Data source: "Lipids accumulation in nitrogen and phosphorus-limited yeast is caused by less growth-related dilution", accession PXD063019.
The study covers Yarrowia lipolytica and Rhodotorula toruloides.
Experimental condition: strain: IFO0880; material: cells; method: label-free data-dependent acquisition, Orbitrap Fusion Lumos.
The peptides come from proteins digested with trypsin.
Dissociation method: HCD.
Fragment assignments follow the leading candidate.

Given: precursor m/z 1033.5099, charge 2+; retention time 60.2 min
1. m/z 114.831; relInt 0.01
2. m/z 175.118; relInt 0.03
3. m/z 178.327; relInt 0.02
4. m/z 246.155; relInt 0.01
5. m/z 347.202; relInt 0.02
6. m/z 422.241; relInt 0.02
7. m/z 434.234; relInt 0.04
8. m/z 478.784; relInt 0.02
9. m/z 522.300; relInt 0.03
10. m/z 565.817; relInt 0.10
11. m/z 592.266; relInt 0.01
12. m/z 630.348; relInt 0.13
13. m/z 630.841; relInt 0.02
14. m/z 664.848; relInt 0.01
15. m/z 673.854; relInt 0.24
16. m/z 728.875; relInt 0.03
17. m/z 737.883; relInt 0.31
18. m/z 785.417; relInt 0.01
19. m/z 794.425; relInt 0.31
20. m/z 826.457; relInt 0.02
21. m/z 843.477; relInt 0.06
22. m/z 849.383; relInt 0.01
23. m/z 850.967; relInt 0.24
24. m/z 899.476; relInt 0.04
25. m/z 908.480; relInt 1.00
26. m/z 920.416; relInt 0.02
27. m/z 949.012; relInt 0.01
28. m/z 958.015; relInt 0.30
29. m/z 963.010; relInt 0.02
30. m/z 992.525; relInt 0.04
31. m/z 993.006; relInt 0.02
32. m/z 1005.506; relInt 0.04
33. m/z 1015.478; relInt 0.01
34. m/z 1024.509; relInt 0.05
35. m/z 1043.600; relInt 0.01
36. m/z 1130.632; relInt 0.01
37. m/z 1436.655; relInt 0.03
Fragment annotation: y1 +R = 175.118; y2 +A = 246.155; y3 +T = 347.202; y4 +S = 434.234; y6 +PV = 630.348; y8 +GR = 843.477; y9++ +I = 478.784; y10 +S = 1043.600; y10++ = 522.300; y11 +S = 1130.632; y11++ = 565.817; y13++ +SE = 673.854; y14++ +Q = 737.883; y15++ +L = 794.425; y16++ +L = 850.967; y17++ +D = 908.480; y18++ +V = 958.015; b5 = 592.266; b13 = 1436.655; y8-NH3 = 826.457; y13-H2O++ = 664.848; y14-H2O++ = 728.875; y15-H2O++ = 785.417; y17-H2O++ = 899.476; y18-H2O++ = 949.012; precursor-H2O++ = 1024.509
Matches:
1. C[Trioxidation]VDLLQSESSIGRPVSTAR (0.90)
Elemental formula: C83H144N26O33S
Error: -2.8 ppm
Share of listed intensity explained: 93%
From protein: ATP-dependent RNA helicase (FGENESH: predicted gene_10.327, A0A0K3CIY5)
Order not fixed by the main ion series: S7-E8, G12-R13, P14-V15